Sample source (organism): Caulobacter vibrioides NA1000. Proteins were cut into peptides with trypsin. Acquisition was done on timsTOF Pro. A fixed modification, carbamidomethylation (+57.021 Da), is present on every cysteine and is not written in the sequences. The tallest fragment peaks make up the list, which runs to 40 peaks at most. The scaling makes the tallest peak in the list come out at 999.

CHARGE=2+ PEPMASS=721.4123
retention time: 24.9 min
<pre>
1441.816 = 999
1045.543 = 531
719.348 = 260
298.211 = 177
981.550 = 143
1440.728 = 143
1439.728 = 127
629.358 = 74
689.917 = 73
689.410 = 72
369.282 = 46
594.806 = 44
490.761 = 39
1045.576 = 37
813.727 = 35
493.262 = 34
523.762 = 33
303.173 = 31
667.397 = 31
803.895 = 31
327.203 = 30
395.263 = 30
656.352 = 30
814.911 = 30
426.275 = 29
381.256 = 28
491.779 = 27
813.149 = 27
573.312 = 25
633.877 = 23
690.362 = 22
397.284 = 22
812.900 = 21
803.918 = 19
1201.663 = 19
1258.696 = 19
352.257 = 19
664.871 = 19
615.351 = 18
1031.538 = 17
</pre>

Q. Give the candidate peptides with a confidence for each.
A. IAIVPTKPM[Oxidation]ATQR (0.99)

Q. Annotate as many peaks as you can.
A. 303.173 y2, 719.348 y6, 1045.543 y9, 629.358 y11 2+, 664.871 y12 2+, 298.211 b3, 397.284 b4, 981.550 y9-CH4SO, 656.352 y12-NH3 2+, 689.410 precursor-CH4SO 2+, 1441.816 precursor, 327.203 internal PTK, 689.917 precursor-CH4SO 2+ isotope